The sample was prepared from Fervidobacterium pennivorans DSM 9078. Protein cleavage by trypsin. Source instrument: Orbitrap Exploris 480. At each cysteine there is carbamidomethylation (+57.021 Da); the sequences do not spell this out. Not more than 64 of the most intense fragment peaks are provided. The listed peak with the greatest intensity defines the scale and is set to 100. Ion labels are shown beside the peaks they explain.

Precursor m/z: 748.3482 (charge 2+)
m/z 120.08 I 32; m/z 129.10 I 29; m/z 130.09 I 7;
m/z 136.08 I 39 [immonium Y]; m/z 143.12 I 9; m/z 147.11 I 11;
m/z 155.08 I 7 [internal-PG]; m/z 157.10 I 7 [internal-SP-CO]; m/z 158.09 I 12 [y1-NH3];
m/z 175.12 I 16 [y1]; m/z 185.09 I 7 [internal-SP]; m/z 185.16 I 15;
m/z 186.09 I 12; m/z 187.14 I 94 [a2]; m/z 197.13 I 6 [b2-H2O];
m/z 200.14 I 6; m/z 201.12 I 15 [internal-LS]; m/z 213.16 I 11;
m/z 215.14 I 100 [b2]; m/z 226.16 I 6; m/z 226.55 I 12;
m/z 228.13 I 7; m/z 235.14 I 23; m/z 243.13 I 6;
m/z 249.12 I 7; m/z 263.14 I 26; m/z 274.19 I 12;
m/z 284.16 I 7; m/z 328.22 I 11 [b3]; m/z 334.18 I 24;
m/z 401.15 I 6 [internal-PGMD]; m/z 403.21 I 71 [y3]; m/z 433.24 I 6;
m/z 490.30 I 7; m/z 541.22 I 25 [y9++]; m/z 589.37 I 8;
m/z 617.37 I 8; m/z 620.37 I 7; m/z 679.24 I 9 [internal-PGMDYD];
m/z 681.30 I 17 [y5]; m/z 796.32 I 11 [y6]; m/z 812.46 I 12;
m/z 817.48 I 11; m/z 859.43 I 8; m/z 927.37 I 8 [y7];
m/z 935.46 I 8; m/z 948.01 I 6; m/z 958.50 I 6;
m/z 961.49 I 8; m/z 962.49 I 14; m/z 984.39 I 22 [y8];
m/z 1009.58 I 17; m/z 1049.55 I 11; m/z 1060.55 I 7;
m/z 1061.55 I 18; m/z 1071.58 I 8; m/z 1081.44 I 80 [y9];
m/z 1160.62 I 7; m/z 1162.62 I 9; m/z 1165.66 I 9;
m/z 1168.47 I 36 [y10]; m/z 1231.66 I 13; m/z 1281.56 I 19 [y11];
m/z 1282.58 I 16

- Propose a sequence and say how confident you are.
  TLLSPGMDYDPMR [secure]

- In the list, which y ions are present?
  y1, y3, y5, y6, y7, y8, y9, y10 and y11.

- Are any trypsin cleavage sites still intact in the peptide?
  None were missed.

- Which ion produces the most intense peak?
  m/z 215.14 corresponds to b2, i.e. the first 2 residues (TL), charge 1+.